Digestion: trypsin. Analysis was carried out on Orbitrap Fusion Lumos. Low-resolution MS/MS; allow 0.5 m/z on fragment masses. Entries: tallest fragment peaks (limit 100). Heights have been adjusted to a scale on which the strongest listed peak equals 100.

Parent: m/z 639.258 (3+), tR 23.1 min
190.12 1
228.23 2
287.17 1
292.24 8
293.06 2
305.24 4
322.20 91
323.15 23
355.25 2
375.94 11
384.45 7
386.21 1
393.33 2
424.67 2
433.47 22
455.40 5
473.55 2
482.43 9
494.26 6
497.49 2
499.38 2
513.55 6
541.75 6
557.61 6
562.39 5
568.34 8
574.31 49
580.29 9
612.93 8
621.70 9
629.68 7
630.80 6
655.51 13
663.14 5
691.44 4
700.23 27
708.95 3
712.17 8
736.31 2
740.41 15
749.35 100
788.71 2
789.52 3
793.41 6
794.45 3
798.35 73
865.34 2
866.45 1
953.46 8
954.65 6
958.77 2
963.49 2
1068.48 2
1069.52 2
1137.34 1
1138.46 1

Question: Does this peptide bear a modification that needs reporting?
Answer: Yes, report a TMT 6/10/11-plex tag on the N-terminus, phosphorylation on S2, phosphorylation on S4 and carbamidomethylation on C6.

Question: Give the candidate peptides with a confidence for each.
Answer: (+229.16)-RS(+79.97)QS(+79.97)DC(+57.02)GELGDFR [confident]

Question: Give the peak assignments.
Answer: 228.23: b2-H3PO4++; 292.24: b3-H3PO4++; 305.24: y2-NH3+; 322.20: y2+; 375.94: b4-H3PO4++; 433.47: b5-H3PO4++; 455.40: b2-H3PO4+; 482.43: b5++; 494.26: y4+; 513.55: b6-H3PO4++; 541.75: b7-H3PO4++; 562.39: b6++; 655.51: b8++; 691.44: b10-H3PO4++; 740.41: b10++; 793.41: y7+; 794.45: y7+ isotope; 865.34: b5-H3PO4+; 866.45: b5-H3PO4+ isotope; 953.46: y8+; 954.65: y8+ isotope; 1068.48: y9+; 1069.52: y9+ isotope

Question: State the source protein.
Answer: CapZ-interacting protein (RCSD1, Q6JBY9), residues 176 to 188.

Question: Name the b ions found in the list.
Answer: b5, b6, b8 and b10.

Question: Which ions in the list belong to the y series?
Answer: y2, y4, y7, y8 and y9.